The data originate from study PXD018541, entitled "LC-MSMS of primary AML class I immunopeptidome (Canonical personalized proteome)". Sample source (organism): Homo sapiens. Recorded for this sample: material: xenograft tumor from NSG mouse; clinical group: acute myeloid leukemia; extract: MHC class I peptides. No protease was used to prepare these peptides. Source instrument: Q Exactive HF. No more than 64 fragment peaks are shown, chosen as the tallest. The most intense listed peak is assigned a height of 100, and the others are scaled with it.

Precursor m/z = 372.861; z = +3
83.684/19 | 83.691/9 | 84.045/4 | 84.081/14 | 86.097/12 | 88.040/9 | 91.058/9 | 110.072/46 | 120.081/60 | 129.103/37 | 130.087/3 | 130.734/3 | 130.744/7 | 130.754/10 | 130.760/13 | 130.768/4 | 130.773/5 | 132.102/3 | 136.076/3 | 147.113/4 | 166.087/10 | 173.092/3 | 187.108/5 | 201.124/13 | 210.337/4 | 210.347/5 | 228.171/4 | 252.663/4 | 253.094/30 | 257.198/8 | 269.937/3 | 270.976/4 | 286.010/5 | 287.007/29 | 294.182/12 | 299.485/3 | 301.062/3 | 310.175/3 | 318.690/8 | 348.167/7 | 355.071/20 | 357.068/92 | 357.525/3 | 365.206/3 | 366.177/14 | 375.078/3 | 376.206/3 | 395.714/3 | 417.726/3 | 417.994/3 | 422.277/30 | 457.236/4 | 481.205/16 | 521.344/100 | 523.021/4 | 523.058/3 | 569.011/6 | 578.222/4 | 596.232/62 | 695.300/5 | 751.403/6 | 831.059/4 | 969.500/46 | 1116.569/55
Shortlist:
  HDIDDVKKF (prob. 0.99)
Matched intensity: 56%
Bonds covered: 7 of 8
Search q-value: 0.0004
From protein: Inorganic pyrophosphatase 2, mitochondrial (PPA2, Q9H2U2)
Residues: 218-226
Species: Homo sapiens
Neutral mass: 1115.561 Da
Stretches of unproven order: H1-D2
Fragment ions:
83.684/19 "unknown" | 83.691/9 "unknown" | 84.045/4 "unknown" | 84.081/14 "Imm-K-NH3" | 86.097/12 "Imm-L/I" | 88.040/9 "Imm-D" | 91.058/9 "unknown" | 110.072/46 "Imm-H" | 120.081/60 "Imm-F" | 129.103/37 "unknown" | 130.087/3 "unknown" | 130.734/3 "unknown" | 130.744/7 "unknown" | 130.754/10 "unknown" | 130.760/13 "unknown" | 130.768/4 "unknown" | 130.773/5 "unknown" | 132.102/3 "unknown" | 136.076/3 "unknown" | 147.113/4 "unknown" | 166.087/10 "y1" | 173.092/3 "unknown" | 187.108/5 "unknown" | 201.124/13 "unknown" | 210.337/4 "unknown" | 210.347/5 "unknown" | 228.171/4 "int. VK" | 252.663/4 "y4-NH3++" | 253.094/30 "b2" | 257.198/8 "int. KK" | 269.937/3 "unknown" | 270.976/4 "unknown" | 286.010/5 "unknown" | 287.007/29 "unknown" | 294.182/12 "y2" | 299.485/3 "unknown" | 301.062/3 "unknown" | 310.175/3 "y5-NH3++" | 318.690/8 "y5++" | 348.167/7 "b3-H2O" | 355.071/20 "unknown" | 357.068/92 "unknown" | 357.525/3 "unknown" | 365.206/3 "unknown" | 366.177/14 "b3" | 375.078/3 "unknown" | 376.206/3 "y6++" | 395.714/3 "unknown" | 417.726/3 "unknown" | 417.994/3 "unknown" | 422.277/30 "y3" | 457.236/4 "unknown" | 481.205/16 "b4" | 521.344/100 "y4" | 523.021/4 "unknown" | 523.058/3 "unknown" | 569.011/6 "unknown" | 578.222/4 "b5-H2O" | 596.232/62 "b5" | 695.300/5 "b6" | 751.403/6 "y6" | 831.059/4 "unknown" | 969.500/46 "unknown" | 1116.569/55 "precursor"